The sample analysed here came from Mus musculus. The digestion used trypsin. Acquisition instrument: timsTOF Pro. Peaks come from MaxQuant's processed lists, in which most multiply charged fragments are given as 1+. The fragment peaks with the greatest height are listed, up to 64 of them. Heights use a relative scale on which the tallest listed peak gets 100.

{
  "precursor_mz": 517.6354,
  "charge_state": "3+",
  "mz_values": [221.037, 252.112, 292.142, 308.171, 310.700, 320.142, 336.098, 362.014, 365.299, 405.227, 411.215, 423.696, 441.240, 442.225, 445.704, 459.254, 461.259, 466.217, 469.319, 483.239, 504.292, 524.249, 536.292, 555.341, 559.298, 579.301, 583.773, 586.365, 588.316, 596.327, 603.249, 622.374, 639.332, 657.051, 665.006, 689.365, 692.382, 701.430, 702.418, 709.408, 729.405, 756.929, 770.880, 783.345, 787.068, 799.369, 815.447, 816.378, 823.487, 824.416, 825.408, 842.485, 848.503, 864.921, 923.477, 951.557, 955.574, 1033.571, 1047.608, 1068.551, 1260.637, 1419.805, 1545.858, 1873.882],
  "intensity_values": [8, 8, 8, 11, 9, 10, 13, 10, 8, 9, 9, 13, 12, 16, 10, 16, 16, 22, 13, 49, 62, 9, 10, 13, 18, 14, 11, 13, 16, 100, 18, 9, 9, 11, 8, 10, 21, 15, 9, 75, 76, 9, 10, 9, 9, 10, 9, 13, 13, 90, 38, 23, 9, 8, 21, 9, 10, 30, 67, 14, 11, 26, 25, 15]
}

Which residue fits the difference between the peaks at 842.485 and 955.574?
Delta = 113.089; match: leucine or isoleucine (L/I) (residue mass 113.084).

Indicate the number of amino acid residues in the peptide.
Residue count: 14.

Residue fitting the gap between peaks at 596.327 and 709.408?
The peaks are 113.081 apart, matching leucine or isoleucine (L/I) with residue mass 113.084.

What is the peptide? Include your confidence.
1. IGHPVPQIILNHGR, 0.99

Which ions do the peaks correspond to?
y4 at 483.239, y5 at 596.327, y6 at 709.408, y9 at 1047.608, y11(2+) at 622.374, b3 at 308.171, b4 at 405.227, b5 at 504.292, b7 at 729.405, b8 at 842.485, b9 at 955.574, y4-17 at 466.217, y5-17 at 579.301, y6-17 at 692.382, internal NH at 252.112, internal GHP at 292.142